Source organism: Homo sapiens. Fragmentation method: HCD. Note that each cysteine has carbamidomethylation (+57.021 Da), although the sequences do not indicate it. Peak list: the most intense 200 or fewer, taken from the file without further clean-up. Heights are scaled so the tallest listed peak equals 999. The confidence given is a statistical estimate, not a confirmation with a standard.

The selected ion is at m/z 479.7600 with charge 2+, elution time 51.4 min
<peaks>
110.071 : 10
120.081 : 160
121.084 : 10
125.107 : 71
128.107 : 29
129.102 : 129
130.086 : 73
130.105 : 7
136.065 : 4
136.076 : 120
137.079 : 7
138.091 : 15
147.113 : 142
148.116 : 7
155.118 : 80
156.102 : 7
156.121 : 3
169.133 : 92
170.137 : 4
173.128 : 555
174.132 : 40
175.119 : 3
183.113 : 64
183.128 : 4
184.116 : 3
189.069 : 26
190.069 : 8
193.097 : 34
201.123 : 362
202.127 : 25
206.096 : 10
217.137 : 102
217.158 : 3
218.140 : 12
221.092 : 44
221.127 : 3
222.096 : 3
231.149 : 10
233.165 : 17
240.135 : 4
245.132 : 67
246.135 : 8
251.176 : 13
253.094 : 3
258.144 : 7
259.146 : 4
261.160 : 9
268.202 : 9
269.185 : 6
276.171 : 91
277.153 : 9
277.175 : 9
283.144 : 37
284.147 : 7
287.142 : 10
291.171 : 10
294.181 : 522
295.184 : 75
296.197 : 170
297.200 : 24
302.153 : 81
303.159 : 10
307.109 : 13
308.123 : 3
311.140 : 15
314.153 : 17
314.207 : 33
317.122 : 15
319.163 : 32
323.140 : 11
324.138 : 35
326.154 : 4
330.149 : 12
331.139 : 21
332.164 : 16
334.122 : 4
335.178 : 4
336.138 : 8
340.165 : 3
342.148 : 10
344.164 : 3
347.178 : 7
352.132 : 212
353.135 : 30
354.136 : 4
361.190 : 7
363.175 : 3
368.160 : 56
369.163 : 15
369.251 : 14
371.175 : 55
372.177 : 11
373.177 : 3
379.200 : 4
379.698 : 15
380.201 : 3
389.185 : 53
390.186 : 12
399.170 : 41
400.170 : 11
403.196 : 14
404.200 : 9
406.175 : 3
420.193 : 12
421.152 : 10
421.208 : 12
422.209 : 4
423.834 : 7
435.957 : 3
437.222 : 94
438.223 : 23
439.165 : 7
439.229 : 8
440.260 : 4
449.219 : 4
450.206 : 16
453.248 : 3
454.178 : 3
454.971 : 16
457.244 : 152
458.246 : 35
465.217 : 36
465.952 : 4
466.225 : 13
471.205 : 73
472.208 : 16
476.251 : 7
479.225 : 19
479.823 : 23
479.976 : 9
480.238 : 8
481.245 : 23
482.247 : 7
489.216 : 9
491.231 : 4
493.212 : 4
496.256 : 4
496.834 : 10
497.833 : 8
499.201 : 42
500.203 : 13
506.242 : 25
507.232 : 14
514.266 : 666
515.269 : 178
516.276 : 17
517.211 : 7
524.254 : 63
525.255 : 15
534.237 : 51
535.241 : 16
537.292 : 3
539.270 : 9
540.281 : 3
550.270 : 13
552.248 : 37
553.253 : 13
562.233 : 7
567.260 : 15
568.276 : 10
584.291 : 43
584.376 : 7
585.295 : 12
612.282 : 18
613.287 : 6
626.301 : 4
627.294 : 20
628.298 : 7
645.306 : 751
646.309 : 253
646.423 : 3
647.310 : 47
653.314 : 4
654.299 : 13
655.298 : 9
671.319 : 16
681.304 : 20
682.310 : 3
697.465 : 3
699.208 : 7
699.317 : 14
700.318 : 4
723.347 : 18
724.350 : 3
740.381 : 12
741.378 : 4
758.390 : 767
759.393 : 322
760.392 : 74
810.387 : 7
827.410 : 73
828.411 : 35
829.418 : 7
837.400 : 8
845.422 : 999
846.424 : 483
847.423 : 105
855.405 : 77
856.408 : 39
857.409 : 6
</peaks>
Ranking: {"LSLMGYFK": 0.90}
Mods: none; Theoretical neutral mass: 957.4994 Da; Precursor error: +6.3 ppm; Bond coverage: 7 of 7; From protein: Multiple inositol polyphosphate phosphatase 1 (MINPP1, Q9UNW1); Residues: 378-385; Organism: Homo sapiens
Peak identities:
* 120.081 = imm F
* 121.084 = imm F isotope
* 129.102 = y(1)-H2O
* 130.086 = y(1)-NH3
* 130.105 = y(1)-H2O isotope
* 136.076 = imm Y
* 137.079 = imm Y isotope
* 147.113 = y(1)
* 148.116 = y(1) isotope
* 173.128 = a(2)
* 174.132 = a(2) isotope
* 183.113 = b(2)-H2O
* 184.116 = b(2)-H2O isotope
* 189.069 = internal MG
* 193.097 = internal GY-CO
* 201.123 = b(2)
* 202.127 = b(2) isotope
* 217.137 = internal LM-CO
* 218.140 = internal LM-CO isotope
* 221.092 = internal GY
* 222.096 = internal GY isotope
* 245.132 = internal LM
* 246.135 = internal LM isotope
* 276.171 = y(2)-H2O
* 277.153 = y(2)-NH3
* 277.175 = y(2)-H2O isotope
* 283.144 = internal YF-CO
* 284.147 = internal YF-CO isotope
* 294.181 = y(2)
* 295.184 = y(2) isotope
* 296.197 = b(3)-H2O
* 297.200 = b(3)-H2O isotope
* 302.153 = internal LMG
* 303.159 = internal LMG isotope
* 311.140 = internal YF
* 314.153 = internal SLM-H2O
* 314.207 = b(3)
* 332.164 = internal SLM
* 352.132 = internal MGY
* 353.135 = internal MGY isotope
* 354.136 = internal MGY 2nd isotope
* 368.160 = internal GYF
* 369.163 = internal GYF isotope
* 379.698 = y(6)^2
* 380.201 = y(6)^2 isotope
* 389.185 = internal SLMG
* 390.186 = internal SLMG isotope
* 457.244 = y(3)
* 458.246 = y(3) isotope
* 465.217 = internal LMGY
* 466.225 = internal LMGY isotope
* 496.256 = y(4)-H2O
* 499.201 = internal MGYF
* 500.203 = internal MGYF isotope
* 514.266 = y(4)
* 515.269 = y(4) isotope
* 516.276 = y(4) 2nd isotope
* 645.306 = y(5)
* 646.309 = y(5) isotope
* 647.310 = y(5) 2nd isotope
* 758.390 = y(6)
* 759.393 = y(6) isotope
* 760.392 = y(6) 2nd isotope
* 827.410 = y(7)-H2O
* 828.411 = y(7)-H2O isotope
* 829.418 = y(7)-H2O 2nd isotope
* 845.422 = y(7)
* 846.424 = y(7) isotope
* 847.423 = y(7) 2nd isotope